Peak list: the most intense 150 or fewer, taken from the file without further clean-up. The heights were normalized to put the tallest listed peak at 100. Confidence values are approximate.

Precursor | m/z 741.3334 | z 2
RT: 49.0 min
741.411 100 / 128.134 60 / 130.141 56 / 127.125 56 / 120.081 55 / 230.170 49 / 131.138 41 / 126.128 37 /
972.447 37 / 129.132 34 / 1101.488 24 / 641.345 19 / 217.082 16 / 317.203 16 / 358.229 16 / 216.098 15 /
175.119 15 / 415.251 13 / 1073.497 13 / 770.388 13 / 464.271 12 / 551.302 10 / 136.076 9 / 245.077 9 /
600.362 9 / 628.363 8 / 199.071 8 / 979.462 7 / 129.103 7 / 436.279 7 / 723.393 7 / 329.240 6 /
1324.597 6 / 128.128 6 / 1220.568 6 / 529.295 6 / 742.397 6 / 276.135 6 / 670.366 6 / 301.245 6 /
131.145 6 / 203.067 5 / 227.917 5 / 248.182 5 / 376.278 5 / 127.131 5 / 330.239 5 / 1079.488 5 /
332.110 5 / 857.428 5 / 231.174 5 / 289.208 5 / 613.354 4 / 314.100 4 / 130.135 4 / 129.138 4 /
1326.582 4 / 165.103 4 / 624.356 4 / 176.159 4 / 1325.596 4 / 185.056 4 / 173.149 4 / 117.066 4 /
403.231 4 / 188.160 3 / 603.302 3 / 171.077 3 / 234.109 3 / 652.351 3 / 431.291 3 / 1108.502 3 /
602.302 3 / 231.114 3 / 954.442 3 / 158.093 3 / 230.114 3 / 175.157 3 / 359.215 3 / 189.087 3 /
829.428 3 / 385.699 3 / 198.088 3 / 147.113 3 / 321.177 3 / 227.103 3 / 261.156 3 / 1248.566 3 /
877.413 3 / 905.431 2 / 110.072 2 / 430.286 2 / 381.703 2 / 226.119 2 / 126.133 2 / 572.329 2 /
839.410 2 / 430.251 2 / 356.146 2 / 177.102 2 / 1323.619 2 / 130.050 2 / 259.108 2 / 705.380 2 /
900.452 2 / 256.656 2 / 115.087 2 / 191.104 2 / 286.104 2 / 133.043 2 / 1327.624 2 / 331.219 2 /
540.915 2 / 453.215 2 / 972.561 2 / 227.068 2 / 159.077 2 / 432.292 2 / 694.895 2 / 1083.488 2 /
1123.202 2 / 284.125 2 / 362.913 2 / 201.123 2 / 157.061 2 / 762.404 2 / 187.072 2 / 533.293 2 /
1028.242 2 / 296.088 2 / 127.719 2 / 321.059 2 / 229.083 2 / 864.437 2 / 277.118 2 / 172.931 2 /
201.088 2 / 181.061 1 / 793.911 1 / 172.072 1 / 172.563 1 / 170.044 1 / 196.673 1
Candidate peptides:
#1 (tmt)-QGPEESDEFQS | 99%
PTMs: a TMT 6/10/11-plex tag on the N-terminus; Chemical formula: C59[13C]4H93N14[15N]O26; Monoisotopic mass: 1480.6521 Da; Matched intensity: 57%; Bonds covered: 8 of 10; Source protein: Interleukin-1 receptor-associated kinase 1 (IRAK1, P51617); Protein positions: 702-712; Taxon: Homo sapiens; Stretches of unproven order: P3-E4, Q10-S11
Fragment assignments:
mz,ion
120.081,imm F
126.128,reporter
126.133,reporter
127.125,reporter
127.131,reporter
128.128,reporter
128.134,reporter
129.132,reporter
129.138,reporter
130.135,reporter
130.141,reporter
131.138,reporter
131.145,reporter
216.098,y2-H2O
217.082,y2-NH3
230.170,whole tag
231.174,whole tag iso1
234.109,y2
284.125,GPE internal
314.100,ESD-H2O internal
332.110,ESD internal
356.146,PEE internal
358.229,b1
415.251,b2
613.354,a4
641.345,b4
742.397,a5
770.388,b5
829.428,a6
839.410,b6-H2O
857.428,b6
954.442,b7-H2O
972.447,b7
1073.497,a8
1083.488,b8-H2O
1101.488,b8
1220.568,a9
1248.566,b9

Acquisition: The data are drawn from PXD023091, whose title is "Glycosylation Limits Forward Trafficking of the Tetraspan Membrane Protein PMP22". The sample was sourced from Homo sapiens. The sample: strain: HEK293; material: cell lysate; treatment: anti-myc co-immunoprecipitation (PMP22 bait); extract: anti-myc immunoprecipitate; method: TMT 6-plex, MudPIT LC-MS/MS. Proteins were cut into peptides with trypsin. Dissociation method: HCD.